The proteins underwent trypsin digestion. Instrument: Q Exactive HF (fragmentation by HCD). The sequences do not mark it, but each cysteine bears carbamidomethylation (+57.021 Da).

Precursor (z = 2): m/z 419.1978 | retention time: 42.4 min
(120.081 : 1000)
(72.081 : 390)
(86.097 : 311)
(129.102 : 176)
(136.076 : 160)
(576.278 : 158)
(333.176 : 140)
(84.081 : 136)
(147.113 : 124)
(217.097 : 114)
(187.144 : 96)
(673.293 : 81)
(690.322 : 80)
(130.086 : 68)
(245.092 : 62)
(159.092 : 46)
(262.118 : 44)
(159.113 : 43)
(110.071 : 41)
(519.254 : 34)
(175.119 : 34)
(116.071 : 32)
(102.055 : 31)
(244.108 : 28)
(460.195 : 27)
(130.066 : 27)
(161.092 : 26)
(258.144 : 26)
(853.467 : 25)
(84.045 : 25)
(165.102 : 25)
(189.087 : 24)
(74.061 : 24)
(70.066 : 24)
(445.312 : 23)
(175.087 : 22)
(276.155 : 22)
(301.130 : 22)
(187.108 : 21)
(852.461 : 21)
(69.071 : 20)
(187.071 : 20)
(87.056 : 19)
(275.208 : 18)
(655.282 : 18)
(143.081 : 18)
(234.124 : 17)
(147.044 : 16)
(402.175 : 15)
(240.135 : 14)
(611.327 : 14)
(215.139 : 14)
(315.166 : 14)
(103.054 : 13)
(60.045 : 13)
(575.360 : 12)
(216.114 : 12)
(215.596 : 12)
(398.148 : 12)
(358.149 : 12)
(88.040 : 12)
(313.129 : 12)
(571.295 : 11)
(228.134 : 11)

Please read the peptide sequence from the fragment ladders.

At charge 2+, a precursor m/z of 419.1978 gives a neutral mass of 836.381 Da.

y series, read from the C-terminus, beginning at water plus a proton (19.018):
y1 147.113: +128.095 = K
y2 276.155: +129.042 = E
y3 333.176: +57.021 = G
y4 519.254: +186.078 = W
y5 576.278: +57.024 = G
y6 690.322: +114.044 = N
Step from the last y ion to MH+: 147.07 = F

The matched peptide reads FNGWGEK and has a calculated mass of 836.382 Da.

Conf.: near certain, 99%
Ion assignments: immonium E-18 = 84.045, immonium K-17 = 84.081, immonium N = 87.056, immonium E = 102.055, immonium F = 120.081, y1-18 = 129.102, y1-17 = 130.086, y1 = 147.113, immonium W = 159.092, internal-GE = 187.071, a2 = 234.124, b2-18 = 244.108, b2-17 = 245.092, y2-18 = 258.144, b2 = 262.118, y2 = 276.155, b3-18 = 301.130, y3-18 = 315.166, y3 = 333.176, internal-NGW = 358.149, y4 = 519.254, y5 = 576.278, y6-17 = 673.293, y6 = 690.322